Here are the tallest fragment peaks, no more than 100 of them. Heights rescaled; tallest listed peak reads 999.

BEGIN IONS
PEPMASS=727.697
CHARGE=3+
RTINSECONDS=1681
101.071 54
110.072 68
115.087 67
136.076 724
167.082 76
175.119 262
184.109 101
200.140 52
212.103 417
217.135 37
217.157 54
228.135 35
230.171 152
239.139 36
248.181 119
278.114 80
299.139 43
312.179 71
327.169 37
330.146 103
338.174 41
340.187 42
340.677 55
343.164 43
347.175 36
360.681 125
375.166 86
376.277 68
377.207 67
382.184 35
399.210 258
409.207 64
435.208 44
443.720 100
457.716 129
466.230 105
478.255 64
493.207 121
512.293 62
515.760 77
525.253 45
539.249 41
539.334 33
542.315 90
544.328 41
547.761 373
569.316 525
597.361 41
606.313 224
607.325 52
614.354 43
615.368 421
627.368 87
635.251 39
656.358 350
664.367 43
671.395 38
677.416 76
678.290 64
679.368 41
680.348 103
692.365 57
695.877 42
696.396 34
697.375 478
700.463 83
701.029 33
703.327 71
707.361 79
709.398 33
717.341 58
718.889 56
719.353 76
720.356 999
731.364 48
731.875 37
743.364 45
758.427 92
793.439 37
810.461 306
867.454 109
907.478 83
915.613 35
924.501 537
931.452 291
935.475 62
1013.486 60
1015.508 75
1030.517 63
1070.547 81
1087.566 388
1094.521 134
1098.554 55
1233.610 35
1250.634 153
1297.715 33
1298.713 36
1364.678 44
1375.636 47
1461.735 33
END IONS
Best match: (tmt)-M(ox)TQNPNYYNLQGISHR, probability 99%
PTMs: a TMT 6/10/11-plex tag on the N-terminus and oxidation on M1
Intensity explained: 66%
From protein: U5 small nuclear ribonucleoprotein 200 kDa helicase (Snrnp200, F1LNJ2)
Residues: 1767-1782
Organism: Rattus norvegicus
Precursor neutral mass: 2180.069 Da
Annotated peaks:
ion	m/z
imm Q	101.071
imm H	110.072
imm Y	136.076
y1	175.119
int. NP-28	184.109
int. NL-28	200.140
int. NP	212.103
int. NL	228.135
intact tag	230.171
int. NY	278.114
y2	312.179
y6-18^2	340.187
y6-17^2	340.677
int. PNY	375.166
b1	377.207
y3-17	382.184
y3	399.210
b2	478.255
y4	512.293
b3-64	542.315
y5	569.316
b3	606.313
b4-64	656.358
y6-18	679.368
y6-17	680.348
a4	692.365
y6	697.375
b4-17	703.327
b4	720.356
y12^2	731.364
y7-17	793.439
y7	810.461
b6-64	867.454
y8-17	907.478
y8	924.501
b6	931.452
b7-64	1030.517
y9-17	1070.547
y9	1087.566
b7	1094.521
y10-17	1233.610
y10	1250.634
y11	1364.678
y12	1461.735

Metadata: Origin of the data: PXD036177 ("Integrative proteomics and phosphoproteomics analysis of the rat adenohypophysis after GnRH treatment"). The sample under study is from Rattus norvegicus. Sample conditions: material: adenohypophysis; multiplexed conditions: negative control and GnRH (gonadorelin) treated. The proteins had been digested by trypsin. Fragmentation by HCD; spectra measured on Q Exactive HF.